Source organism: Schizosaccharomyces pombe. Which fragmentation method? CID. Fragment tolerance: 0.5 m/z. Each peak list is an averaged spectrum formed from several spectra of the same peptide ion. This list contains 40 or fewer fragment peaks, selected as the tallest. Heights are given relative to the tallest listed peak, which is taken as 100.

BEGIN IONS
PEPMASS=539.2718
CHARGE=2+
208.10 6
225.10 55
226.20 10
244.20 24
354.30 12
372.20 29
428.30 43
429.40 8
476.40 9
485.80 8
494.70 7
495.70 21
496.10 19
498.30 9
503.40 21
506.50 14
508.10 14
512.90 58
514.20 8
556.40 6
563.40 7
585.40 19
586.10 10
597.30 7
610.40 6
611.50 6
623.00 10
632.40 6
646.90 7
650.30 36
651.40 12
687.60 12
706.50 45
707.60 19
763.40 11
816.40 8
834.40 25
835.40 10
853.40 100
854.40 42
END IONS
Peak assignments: 244.20 is y2, 428.30 is y4, 706.50 is y6, 853.40 is y7, 495.70 is y8++, 225.10 is b2, 372.20 is b3, 650.30 is b5, 763.40 is b6, 834.40 is b7, 208.10 is b2-NH3, 632.40 is b5-H2O, 816.40 is b7-H2O, 429.40 is y4 isotope, 651.40 is b5 isotope, 707.60 is y6 isotope, 835.40 is b7 isotope, 854.40 is y7 isotope
Proposed peptides:
1) SHFYDLAPK - 0.99
Calculated monoisotopic mass: 1076.5291 Da | Share of listed intensity explained: 64% | Backbone bonds with an ion: 6 of 8 | Protein's organism: Schizosaccharomyces pombe